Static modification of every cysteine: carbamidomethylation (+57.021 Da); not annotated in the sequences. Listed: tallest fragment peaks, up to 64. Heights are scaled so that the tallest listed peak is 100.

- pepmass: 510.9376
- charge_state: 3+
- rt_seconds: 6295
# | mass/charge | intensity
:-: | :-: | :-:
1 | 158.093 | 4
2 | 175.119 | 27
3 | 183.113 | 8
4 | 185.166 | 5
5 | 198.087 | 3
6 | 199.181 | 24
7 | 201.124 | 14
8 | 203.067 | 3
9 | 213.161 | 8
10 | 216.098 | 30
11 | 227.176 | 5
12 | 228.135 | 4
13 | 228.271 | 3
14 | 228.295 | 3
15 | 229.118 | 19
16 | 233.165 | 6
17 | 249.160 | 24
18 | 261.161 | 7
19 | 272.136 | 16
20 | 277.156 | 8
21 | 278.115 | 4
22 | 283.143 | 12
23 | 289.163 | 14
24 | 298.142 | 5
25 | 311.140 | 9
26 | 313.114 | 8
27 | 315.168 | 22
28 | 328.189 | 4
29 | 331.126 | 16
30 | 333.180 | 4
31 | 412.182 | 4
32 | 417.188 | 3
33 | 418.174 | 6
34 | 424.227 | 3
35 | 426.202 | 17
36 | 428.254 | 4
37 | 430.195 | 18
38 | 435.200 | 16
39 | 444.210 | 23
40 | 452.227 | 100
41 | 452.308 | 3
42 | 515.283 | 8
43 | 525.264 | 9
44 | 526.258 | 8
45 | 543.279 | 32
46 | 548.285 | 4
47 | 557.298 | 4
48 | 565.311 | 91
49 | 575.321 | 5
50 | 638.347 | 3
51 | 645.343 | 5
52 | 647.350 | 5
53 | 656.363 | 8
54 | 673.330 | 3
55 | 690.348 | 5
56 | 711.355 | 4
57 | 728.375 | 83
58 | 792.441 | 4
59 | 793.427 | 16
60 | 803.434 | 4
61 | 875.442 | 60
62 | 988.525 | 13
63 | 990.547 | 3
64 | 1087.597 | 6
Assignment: LDSQVLFYIYNR (confidence 99%)
Modifications: none
Molecular formula: C72H107N17O20
Calculated mass: 1529.7878 Da
Precursor mass error: +2.0 ppm
Backbone bonds with an ion: 9 of 11
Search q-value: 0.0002
Organism: Bombyx mori
Order taken from the database: L1-D2, S3-Q4
Fragment annotation: y1-NH3 = 158.093, y1 = 175.119, internal-VL-CO = 185.166, internal-SQ-H2O = 198.087, a2 = 201.124, internal-DS = 203.067, internal-VL = 213.161, internal-SQ = 216.098, internal-QV = 228.135, b2 = 229.118, internal-LF-CO = 233.165, internal-YI-CO = 249.160, internal-LF = 261.161, y2-NH3 = 272.136, internal-YI = 277.156, internal-YN = 278.115, internal-FY-CO = 283.143, y2 = 289.163, b3-H2O = 298.142, internal-FY = 311.140, internal-DSQ-H2O = 313.114, internal-SQV = 315.168, internal-DSQ = 331.126, internal-LFY = 424.227, b4-H2O = 426.202, internal-SQVL = 428.254, internal-DSQV = 430.195, y3-NH3 = 435.200, b4 = 444.210, y3 = 452.227, a5 = 515.283, b5-H2O = 525.264, b5-NH3 = 526.258, b5 = 543.279, y4-NH3 = 548.285, y4 = 565.311, b6-H2O = 638.347, b6 = 656.363, y5-NH3 = 711.355, y5 = 728.375, b7 = 803.434, y6 = 875.442, y7 = 988.525, y8 = 1087.597

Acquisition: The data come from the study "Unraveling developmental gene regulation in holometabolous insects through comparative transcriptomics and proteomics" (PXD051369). The sample originates from Bombyx mori. The sample: material: whole animal; time: pupa, day 3 post-pupation; stage: pupa. The enzyme used for digestion was trypsin. Run on Orbitrap Exploris 480, fragmented with HCD.